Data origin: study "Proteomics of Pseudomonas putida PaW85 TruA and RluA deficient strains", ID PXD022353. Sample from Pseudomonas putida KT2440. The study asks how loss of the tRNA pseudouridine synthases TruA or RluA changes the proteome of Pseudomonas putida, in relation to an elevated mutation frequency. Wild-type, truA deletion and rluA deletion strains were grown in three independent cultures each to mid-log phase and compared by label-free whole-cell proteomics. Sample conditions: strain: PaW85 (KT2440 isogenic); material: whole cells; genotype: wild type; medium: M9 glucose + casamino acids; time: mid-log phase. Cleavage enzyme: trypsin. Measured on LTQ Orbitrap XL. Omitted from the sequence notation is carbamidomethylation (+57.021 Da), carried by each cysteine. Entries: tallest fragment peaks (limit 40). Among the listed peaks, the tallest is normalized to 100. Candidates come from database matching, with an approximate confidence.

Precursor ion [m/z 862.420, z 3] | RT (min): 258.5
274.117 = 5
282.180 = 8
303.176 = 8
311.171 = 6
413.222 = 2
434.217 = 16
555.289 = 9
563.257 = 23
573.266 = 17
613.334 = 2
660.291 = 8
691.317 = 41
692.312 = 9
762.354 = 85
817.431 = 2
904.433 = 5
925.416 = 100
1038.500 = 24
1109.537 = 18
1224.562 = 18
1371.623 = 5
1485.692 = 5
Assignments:
- 303.176: y2 +QR
- 434.217: y3 +M
- 563.257: y4 +E
- 691.317: y5 +Q
- 762.354: y6 +A
- 925.416: y7 +Y
- 1038.500: y8 +L
- 1109.537: y9 +A
- 1224.562: y10 +D
- 1371.623: y11 +F
- 817.431: b8
- 274.117: b3-H2O
- 555.289: b6-H2O
- 282.180: internal PAL
- 311.171: internal PVN
- 413.222: internal PALM
- 573.266: internal PVNFD
- 613.334: internal PALMLS
First choice: GSFPALMLSPVNFDALYAQEMQR (confidence 0.99)
PTMs: none
Theoretical neutral mass: 2584.2454 Da
Share of listed intensity explained: 93%
Cleavages seen: 11 of 22
Protein match: Protein-export protein SecB (secB, Q88CX7)
Protein's organism: Pseudomonas putida
Precursor neutral mass: 2584.238 Da
Residues whose order the peaks leave open: G1-L8, S9-N12, Q22-R23